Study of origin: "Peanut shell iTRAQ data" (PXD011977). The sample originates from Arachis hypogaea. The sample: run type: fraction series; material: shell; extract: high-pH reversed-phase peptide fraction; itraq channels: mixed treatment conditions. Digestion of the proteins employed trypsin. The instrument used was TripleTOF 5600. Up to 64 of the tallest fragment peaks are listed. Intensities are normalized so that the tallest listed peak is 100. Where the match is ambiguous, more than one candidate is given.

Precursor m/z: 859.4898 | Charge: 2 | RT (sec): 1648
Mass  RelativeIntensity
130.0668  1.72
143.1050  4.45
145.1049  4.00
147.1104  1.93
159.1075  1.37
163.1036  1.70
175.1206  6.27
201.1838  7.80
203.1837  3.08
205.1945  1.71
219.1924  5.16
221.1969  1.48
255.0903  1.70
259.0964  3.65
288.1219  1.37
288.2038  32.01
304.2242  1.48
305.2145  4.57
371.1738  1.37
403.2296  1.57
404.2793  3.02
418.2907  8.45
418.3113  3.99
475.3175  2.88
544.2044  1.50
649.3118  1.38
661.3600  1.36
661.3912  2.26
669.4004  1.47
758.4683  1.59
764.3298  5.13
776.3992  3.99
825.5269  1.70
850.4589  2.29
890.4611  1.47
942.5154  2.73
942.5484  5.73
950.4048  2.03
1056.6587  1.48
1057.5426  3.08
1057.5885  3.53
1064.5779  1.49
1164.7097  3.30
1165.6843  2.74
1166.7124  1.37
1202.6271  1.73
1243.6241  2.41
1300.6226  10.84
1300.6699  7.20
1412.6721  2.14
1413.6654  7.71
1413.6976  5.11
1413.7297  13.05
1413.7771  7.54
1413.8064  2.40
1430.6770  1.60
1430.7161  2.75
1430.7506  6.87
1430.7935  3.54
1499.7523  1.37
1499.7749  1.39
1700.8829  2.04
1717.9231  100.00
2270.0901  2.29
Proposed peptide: [iTRAQ8plex]-LGADDNAQLLDIR - 0.99
Modified residues: an iTRAQ 8-plex tag on the N-terminus
Calculated mass: 1716.9313 Da
Precursor error: +19.6 ppm
Share of listed intensity explained: 31%
Bond coverage: 9 of 12
Fragment assignments:
- y1, 175.1206
- y2, 288.2038
- tag ion, 305.2145
- y3, 403.2296
- b1, 418.2907
- b2, 475.3175
- b4, 661.3912
- b5, 776.3992
- precursor-H2O++, 850.4589
- b6, 890.4611
- y8, 942.5484
- y9, 1057.5426
- b9, 1202.6271
- y11, 1243.6241
- y12, 1300.6699
- b11-NH3, 1413.7297
- b11, 1430.7506